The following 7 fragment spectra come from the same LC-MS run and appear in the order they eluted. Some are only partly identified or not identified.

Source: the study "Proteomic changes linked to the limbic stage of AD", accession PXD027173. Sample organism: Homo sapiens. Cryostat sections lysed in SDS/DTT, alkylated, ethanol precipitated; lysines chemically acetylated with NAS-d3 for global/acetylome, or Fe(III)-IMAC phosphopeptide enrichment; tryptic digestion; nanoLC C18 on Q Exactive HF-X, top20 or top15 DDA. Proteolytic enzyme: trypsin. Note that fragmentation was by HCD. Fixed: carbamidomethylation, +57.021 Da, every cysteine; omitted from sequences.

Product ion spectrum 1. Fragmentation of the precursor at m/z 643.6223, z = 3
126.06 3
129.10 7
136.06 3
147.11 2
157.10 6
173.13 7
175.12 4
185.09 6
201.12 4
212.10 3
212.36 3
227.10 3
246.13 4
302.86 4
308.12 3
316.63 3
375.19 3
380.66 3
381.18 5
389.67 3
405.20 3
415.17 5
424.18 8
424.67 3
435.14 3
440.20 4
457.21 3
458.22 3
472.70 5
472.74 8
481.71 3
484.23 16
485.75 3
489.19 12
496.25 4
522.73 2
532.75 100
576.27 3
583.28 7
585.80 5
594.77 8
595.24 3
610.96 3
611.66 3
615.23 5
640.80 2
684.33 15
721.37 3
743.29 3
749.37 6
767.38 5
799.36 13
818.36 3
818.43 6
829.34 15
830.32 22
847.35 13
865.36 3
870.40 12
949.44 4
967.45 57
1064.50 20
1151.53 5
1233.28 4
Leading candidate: QRS(+79.97)PTQSPPADTSFSSR, 95%
Mods: phosphorylation on S3 | Precursor mass error: +1.3 ppm | Bond coverage: 9 of 16 | Organism: Homo sapiens | Observed mass: 1927.845 Da | Order not fixed by the main ion series: Q1-Q6, F14-S16
Fragment assignments:
126.06 3 none
129.10 7 none
136.06 3 none
147.11 2 none
157.10 6 int(SP-CO)
173.13 7 none
175.12 4 y1+
185.09 6 int(SP)
201.12 4 none
212.10 3 none
212.36 3 none
227.10 3 none
246.13 4 none
302.86 4 none
308.12 3 none
316.63 3 b5-H2O++
375.19 3 none
380.66 3 b6-H2O++
381.18 5 int(PPAD)
389.67 3 b6++
405.20 3 none
415.17 5 none
424.18 8 none
424.67 3 b7-NH3++
435.14 3 b3-NH3+
440.20 4 none
457.21 3 none
458.22 3 none
472.70 5 b8-H2O++
472.74 8 none
481.71 3 b8++
484.23 16 y9++
485.75 3 none
489.19 12 none
496.25 4 y4+
522.73 2 none
532.75 100 y10++
576.27 3 y11++
583.28 7 y5+
585.80 5 none
594.77 8 none
595.24 3 none
610.96 3 precursor-H3PO4+++
611.66 3 none
615.23 5 none
640.80 2 none
684.33 15 y6+
721.37 3 none
743.29 3 none
749.37 6 none
767.38 5 b7-H3PO4+
799.36 13 y7+
818.36 3 none
818.43 6 none
829.34 15 none
830.32 22 none
847.35 13 b7-H2O+
865.36 3 b7+
870.40 12 y8+
949.44 4 y9-H2O+
967.45 57 y9+
1064.50 20 y10+
1151.53 5 y11+
1233.28 4 none

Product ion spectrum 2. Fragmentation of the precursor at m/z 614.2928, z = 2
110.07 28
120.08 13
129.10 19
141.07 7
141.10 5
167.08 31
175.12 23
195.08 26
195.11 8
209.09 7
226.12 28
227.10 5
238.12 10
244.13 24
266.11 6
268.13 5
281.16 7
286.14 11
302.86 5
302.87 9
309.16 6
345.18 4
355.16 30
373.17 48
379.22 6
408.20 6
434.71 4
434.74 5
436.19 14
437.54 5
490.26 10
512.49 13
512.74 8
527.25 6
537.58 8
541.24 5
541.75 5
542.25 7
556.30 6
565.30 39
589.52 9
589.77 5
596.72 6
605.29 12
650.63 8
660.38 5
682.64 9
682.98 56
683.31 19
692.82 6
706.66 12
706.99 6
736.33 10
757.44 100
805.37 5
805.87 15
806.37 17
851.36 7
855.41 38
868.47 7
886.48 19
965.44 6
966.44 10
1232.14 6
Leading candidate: DKEPGS(+79.97)FIVR, 99%
Mods: phosphorylation on S6 | Precursor mass error: +1.1 ppm | Bond coverage: 4 of 9 | Organism: Homo sapiens | Observed mass: 1226.571 Da | Order not fixed by the main ion series: D1-K2, P4-G5, S6-V9
Fragment assignments:
110.07 28 none
120.08 13 Imm-F
129.10 19 none
141.07 7 none
141.10 5 none
167.08 31 none
175.12 23 y1+
195.08 26 none
195.11 8 none
209.09 7 none
226.12 28 b2-H2O+
227.10 5 b2-NH3+
238.12 10 none
244.13 24 b2+
266.11 6 none
268.13 5 none
281.16 7 none
286.14 11 none
302.86 5 none
302.87 9 none
309.16 6 none
345.18 4 a3+
355.16 30 b3-H2O+
373.17 48 b3+
379.22 6 y7-H3PO4++
408.20 6 none
434.71 4 none
434.74 5 none
436.19 14 none
437.54 5 none
490.26 10 none
512.49 13 none
512.74 8 none
527.25 6 b5+
537.58 8 none
541.24 5 none
541.75 5 none
542.25 7 none
556.30 6 none
565.30 39 precursor-H3PO4++
589.52 9 none
589.77 5 none
596.72 6 none
605.29 12 precursor-H2O++
650.63 8 none
660.38 5 y6-H3PO4+
682.64 9 none
682.98 56 none
683.31 19 none
692.82 6 none
706.66 12 none
706.99 6 none
736.33 10 none
757.44 100 y7-H3PO4+
805.37 5 none
805.87 15 none
806.37 17 none
851.36 7 none
855.41 38 y7+
868.47 7 none
886.48 19 y8-H3PO4+
965.44 6 none
966.44 10 y8-H2O+
1232.14 6 none

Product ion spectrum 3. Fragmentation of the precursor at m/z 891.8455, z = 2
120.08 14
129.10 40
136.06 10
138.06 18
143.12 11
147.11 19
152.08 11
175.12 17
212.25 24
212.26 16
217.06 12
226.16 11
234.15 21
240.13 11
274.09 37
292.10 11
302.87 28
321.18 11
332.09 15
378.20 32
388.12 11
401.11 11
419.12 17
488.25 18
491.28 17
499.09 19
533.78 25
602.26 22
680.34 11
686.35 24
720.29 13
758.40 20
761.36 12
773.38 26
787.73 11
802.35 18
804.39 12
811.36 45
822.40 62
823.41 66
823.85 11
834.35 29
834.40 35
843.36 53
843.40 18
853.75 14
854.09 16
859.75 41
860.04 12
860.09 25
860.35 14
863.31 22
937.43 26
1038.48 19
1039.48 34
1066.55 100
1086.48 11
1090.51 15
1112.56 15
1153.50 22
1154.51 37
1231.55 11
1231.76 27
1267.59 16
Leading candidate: M(+15.99)S(+79.97)DSLDTDPSM(+15.99)LGSSK, 85% or M(+15.99)SDS(+79.97)LDTDPSM(+15.99)LGSSK, 10%
Mods: oxidation on M1, phosphorylation on S2 and oxidation on M11 | Precursor mass error: +1.6 ppm | Bond coverage: 9 of 15 | Organism: Homo sapiens | Observed mass: 1781.676 Da | Order not fixed by the main ion series: M1-L5, P9-M11
Fragment assignments (first sequence):
120.08 14 none
129.10 40 y1-H2O+
136.06 10 none
138.06 18 none
143.12 11 none
147.11 19 y1+
152.08 11 none
175.12 17 none
212.25 24 none
212.26 16 none
217.06 12 b2-H3PO4+
226.16 11 none
234.15 21 y2+
240.13 11 none
274.09 37 none
292.10 11 none
302.87 28 none
321.18 11 y3+
332.09 15 b3-H3PO4+
378.20 32 y4+
388.12 11 none
401.11 11 none
419.12 17 b4-H3PO4+
488.25 18 none
491.28 17 y5+
499.09 19 b4-H2O+
533.78 25 none
602.26 22 none
680.34 11 none
686.35 24 none
720.29 13 none
758.40 20 y8-CH4SO+
761.36 12 none
773.38 26 none
787.73 11 none
802.35 18 none
804.39 12 y8-H2O+
811.36 45 none
822.40 62 y8+
823.41 66 y8+ M+1
823.85 11 none
834.35 29 none
834.40 35 none
843.36 53 none
843.40 18 none
853.75 14 none
854.09 16 none
859.75 41 none
860.04 12 none
860.09 25 none
860.35 14 none
863.31 22 b8-H3PO4+
937.43 26 y9+
1038.48 19 y10+
1039.48 34 none
1066.55 100 none
1086.48 11 none
1090.51 15 none
1112.56 15 none
1153.50 22 y11+
1154.51 37 none
1231.55 11 none
1231.76 27 none
1267.59 16 none

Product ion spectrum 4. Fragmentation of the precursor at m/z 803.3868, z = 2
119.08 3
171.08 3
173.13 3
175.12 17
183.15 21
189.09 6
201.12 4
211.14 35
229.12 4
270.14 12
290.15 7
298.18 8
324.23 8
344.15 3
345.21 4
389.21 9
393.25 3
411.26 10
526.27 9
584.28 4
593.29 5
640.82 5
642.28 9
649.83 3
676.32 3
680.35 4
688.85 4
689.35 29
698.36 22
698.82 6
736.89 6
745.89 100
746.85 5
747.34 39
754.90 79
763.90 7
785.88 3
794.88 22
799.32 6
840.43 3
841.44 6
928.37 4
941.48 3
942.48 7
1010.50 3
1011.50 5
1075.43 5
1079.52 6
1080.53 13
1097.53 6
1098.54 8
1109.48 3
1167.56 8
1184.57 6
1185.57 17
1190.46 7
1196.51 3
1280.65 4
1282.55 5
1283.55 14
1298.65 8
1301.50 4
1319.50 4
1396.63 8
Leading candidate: LPISSS(+79.97)TSNLHVDR, 70% or LPISS(+79.97)STSNLHVDR, 25%
Organism: Homo sapiens | Observed mass: 1604.759 Da
Fragment assignments (first sequence):
119.08 3 none
171.08 3 none
173.13 3 none
175.12 17 y1+
183.15 21 a2+
189.09 6 none
201.12 4 none
211.14 35 b2+
229.12 4 none
270.14 12 none
290.15 7 y2+
298.18 8 int(PIS)
324.23 8 b3+
344.15 3 none
345.21 4 none
389.21 9 y3+
393.25 3 b4-H2O+
411.26 10 b4+
526.27 9 y4+
584.28 4 none
593.29 5 none
640.82 5 none
642.28 9 none
649.83 3 none
676.32 3 none
680.35 4 none
688.85 4 none
689.35 29 none
698.36 22 none
698.82 6 none
736.89 6 none
745.89 100 none
746.85 5 y13++
747.34 39 none
754.90 79 none
763.90 7 none
785.88 3 none
794.88 22 none
799.32 6 none
840.43 3 y7+
841.44 6 none
928.37 4 none
941.48 3 y8+
942.48 7 none
1010.50 3 y9-H3PO4+
1011.50 5 none
1075.43 5 none
1079.52 6 none
1080.53 13 none
1097.53 6 y10-H3PO4+
1098.54 8 none
1109.48 3 none
1167.56 8 none
1184.57 6 y11-H3PO4+
1185.57 17 none
1190.46 7 none
1196.51 3 none
1280.65 4 none
1282.55 5 y11+
1283.55 14 none
1298.65 8 none
1301.50 4 none
1319.50 4 none
1396.63 8 none

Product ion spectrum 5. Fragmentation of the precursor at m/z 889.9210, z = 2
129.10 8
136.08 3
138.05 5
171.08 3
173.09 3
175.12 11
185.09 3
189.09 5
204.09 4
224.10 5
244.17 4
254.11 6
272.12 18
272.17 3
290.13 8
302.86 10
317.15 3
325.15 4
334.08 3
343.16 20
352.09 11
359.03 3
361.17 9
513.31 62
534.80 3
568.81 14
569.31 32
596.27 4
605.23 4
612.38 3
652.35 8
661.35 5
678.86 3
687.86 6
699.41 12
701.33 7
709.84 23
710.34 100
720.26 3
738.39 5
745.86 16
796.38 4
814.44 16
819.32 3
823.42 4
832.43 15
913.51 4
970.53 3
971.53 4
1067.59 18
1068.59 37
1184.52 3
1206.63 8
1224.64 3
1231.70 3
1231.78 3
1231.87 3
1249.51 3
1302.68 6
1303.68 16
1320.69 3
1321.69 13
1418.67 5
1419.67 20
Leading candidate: TSTAPSS(+79.97)PGVDSVPLQR, 95%
Mods: phosphorylation on S7 | Precursor mass error: +1.5 ppm | Bond coverage: 11 of 16 | Organism: Homo sapiens | Observed mass: 1777.827 Da | Order not fixed by the main ion series: T1-S2, P5-S7, P14-Q16
Fragment assignments:
129.10 8 none
136.08 3 none
138.05 5 none
171.08 3 b2-H2O+
173.09 3 none
175.12 11 y1+
185.09 3 none
189.09 5 b2+
204.09 4 none
224.10 5 none
244.17 4 none
254.11 6 none
272.12 18 b3-H2O+
272.17 3 none
290.13 8 b3+
302.86 10 none
317.15 3 none
325.15 4 none
334.08 3 int(PSS(+79.97)-H2O)
343.16 20 b4-H2O+
352.09 11 int(PSS(+79.97))
359.03 3 none
361.17 9 b4+
513.31 62 y4+
534.80 3 none
568.81 14 y11-H3PO4++
569.31 32 none
596.27 4 none
605.23 4 int(PSS(+79.97)PGV)
612.38 3 y5+
652.35 8 none
661.35 5 none
678.86 3 none
687.86 6 none
699.41 12 y6+
701.33 7 none
709.84 23 y13++
710.34 100 none
720.26 3 none
738.39 5 none
745.86 16 none
796.38 4 none
814.44 16 y7+
819.32 3 none
823.42 4 none
832.43 15 none
913.51 4 y8+
970.53 3 y9+
971.53 4 y9+ M+1
1067.59 18 y10+
1068.59 37 none
1184.52 3 none
1206.63 8 none
1224.64 3 none
1231.70 3 none
1231.78 3 none
1231.87 3 none
1249.51 3 none
1302.68 6 none
1303.68 16 none
1320.69 3 y13-H3PO4+
1321.69 13 none
1418.67 5 y13+
1419.67 20 none

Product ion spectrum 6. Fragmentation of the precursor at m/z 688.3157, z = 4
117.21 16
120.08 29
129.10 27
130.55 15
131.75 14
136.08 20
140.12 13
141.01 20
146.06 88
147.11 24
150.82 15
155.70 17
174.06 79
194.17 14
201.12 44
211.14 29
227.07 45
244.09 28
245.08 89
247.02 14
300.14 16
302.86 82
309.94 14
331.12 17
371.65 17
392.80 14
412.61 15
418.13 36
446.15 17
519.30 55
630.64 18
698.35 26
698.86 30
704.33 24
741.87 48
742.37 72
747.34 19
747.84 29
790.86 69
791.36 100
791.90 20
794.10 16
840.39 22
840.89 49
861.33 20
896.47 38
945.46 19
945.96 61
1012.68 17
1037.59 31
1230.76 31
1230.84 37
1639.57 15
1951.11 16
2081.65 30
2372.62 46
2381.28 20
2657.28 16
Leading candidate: (+42.01)-MEDLDQSPLVSSSDS(+79.97)PPRPQPAFK, 40% or (+42.01)-MEDLDQSPLVSSS(+79.97)DSPPRPQPAFK, 30% or (+42.01)-MEDLDQSPLVSS(+79.97)SDSPPRPQPAFK, 15%
Organism: Homo sapiens | Observed mass: 2749.234 Da
Fragment assignments (first sequence):
117.21 16 none
120.08 29 Imm-F
129.10 27 y1-H2O+
130.55 15 none
131.75 14 none
136.08 20 none
140.12 13 none
141.01 20 none
146.06 88 a1+
147.11 24 y1+
150.82 15 none
155.70 17 none
174.06 79 b1+
194.17 14 none
201.12 44 none
211.14 29 none
227.07 45 none
244.09 28 none
245.08 89 none
247.02 14 none
300.14 16 none
302.86 82 none
309.94 14 none
331.12 17 int(DQS)
371.65 17 none
392.80 14 none
412.61 15 none
418.13 36 b3+
446.15 17 none
519.30 55 y9++
630.64 18 y17+++
698.35 26 y13-H3PO4++
698.86 30 y13-H3PO4++ M+1
704.33 24 none
741.87 48 y14-H3PO4++
742.37 72 y14-H3PO4++ M+1
747.34 19 y13++
747.84 29 y13++ M+1
790.86 69 y14++
791.36 100 y14++ M+1
791.90 20 none
794.10 16 none
840.39 22 y15++
840.89 49 none
861.33 20 b7+
896.47 38 y17-H3PO4++
945.46 19 y17++
945.96 61 none
1012.68 17 none
1037.59 31 y9+
1230.76 31 none
1230.84 37 none
1639.57 15 none
1951.11 16 none
2081.65 30 none
2372.62 46 none
2381.28 20 none
2657.28 16 none

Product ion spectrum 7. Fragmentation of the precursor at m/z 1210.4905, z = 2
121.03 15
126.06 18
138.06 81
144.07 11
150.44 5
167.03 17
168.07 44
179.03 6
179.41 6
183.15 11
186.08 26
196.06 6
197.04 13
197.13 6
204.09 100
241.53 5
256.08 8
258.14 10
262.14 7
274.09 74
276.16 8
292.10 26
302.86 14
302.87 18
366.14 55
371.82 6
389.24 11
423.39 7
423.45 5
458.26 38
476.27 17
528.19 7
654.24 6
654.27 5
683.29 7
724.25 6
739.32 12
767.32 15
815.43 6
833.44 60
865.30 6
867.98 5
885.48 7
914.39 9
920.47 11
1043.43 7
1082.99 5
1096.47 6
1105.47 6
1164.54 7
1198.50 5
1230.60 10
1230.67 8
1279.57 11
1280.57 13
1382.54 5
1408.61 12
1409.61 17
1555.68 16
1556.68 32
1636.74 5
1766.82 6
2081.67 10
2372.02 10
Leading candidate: (+42.01)-ASGDDS(+79.97)PIFEDDESPPYSLEK, 98%
Mods: acetylation on the N-terminus and phosphorylation on S6 | Precursor mass error: +1.5 ppm | Bond coverage: 9 of 20 | Organism: Homo sapiens | Observed mass: 2418.966 Da | Order not fixed by the main ion series: A1-I8, D12-E13, P15-Y17, E20-K21
Fragment assignments:
121.03 15 none
126.06 18 none
138.06 81 none
144.07 11 none
150.44 5 none
167.03 17 none
168.07 44 none
179.03 6 none
179.41 6 none
183.15 11 none
186.08 26 none
196.06 6 none
197.04 13 none
197.13 6 none
204.09 100 none
241.53 5 none
256.08 8 none
258.14 10 y2-H2O+
262.14 7 none
274.09 74 none
276.16 8 y2+
292.10 26 none
302.86 14 none
302.87 18 none
366.14 55 none
371.82 6 none
389.24 11 y3+
423.39 7 none
423.45 5 none
458.26 38 y4-H2O+
476.27 17 y4+
528.19 7 none
654.24 6 b7-H3PO4+
654.27 5 none
683.29 7 none
724.25 6 none
739.32 12 none
767.32 15 b8-H3PO4+
815.43 6 y7-H2O+
833.44 60 y7+
865.30 6 b8+
867.98 5 none
885.48 7 none
914.39 9 b9-H3PO4+
920.47 11 y8+
1043.43 7 b10-H3PO4+
1082.99 5 none
1096.47 6 none
1105.47 6 none
1164.54 7 y10+
1198.50 5 none
1230.60 10 none
1230.67 8 none
1279.57 11 y11+
1280.57 13 y11+ M+1
1382.54 5 none
1408.61 12 y12+
1409.61 17 y12+ M+1
1555.68 16 y13+
1556.68 32 none
1636.74 5 none
1766.82 6 none
2081.67 10 none
2372.02 10 none